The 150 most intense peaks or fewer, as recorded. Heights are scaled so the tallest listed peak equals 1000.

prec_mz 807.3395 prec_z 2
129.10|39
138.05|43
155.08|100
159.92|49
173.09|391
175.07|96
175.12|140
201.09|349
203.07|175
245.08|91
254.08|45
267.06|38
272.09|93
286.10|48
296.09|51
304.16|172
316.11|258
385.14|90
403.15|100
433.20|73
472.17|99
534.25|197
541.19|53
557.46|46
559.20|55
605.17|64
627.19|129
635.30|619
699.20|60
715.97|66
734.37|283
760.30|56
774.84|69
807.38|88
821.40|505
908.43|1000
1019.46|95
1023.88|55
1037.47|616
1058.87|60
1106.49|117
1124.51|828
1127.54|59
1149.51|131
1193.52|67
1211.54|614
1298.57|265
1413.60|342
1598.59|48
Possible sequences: {"AEDSSSESSVTTEER": 0.99}
PTMs: none
Calculated monoisotopic mass: 1612.6700 Da
Backbone bonds with an ion: 13 of 14
Specificity: one end was not made by the enzyme
Stretches of unproven order: A1-E2
Fragment matches:
173.09 → a2
175.07 → int(SS)
175.12 → y1
201.09 → b2
203.07 → int(DS)
245.08 → int(ED)
304.16 → y2
316.11 → b3
385.14 → b4-18
403.15 → b4
433.20 → y3
472.17 → b5-18
534.25 → y4
559.20 → b6-18
635.30 → y5
734.37 → y6
821.40 → y7
908.43 → y8
1019.46 → y9-18
1037.47 → y9
1106.49 → y10-18
1124.51 → y10
1193.52 → y11-18
1211.54 → y11
1298.57 → y12
1413.60 → y13

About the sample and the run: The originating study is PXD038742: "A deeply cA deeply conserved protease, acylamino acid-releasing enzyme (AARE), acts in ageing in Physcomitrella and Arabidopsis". The study examines the role of acylamino acid-releasing enzymes (AARE), proteases acting on oxidized proteins, in plant ageing in the moss Physcomitrella and in Arabidopsis. Proteomics here covers immunoprecipitations of Citrine-tagged PpAARE isoforms from Physcomitrella protonema to identify the tagged protein and its interaction partners, including other AARE isoforms. Protonema extracts; anti-GFP (GFP-Trap) immunoprecipitation of Citrine-tagged AARE; SDS-PAGE band excision or on-bead trypsin digestion, C18 StageTips; nanoLC-MS/MS on Orbitrap Q Exactive Plus; Mascot and MaxQuant label-free quantification. Sample details: organism: Physcomitrella patens. The peptides come from proteins digested with trypsin.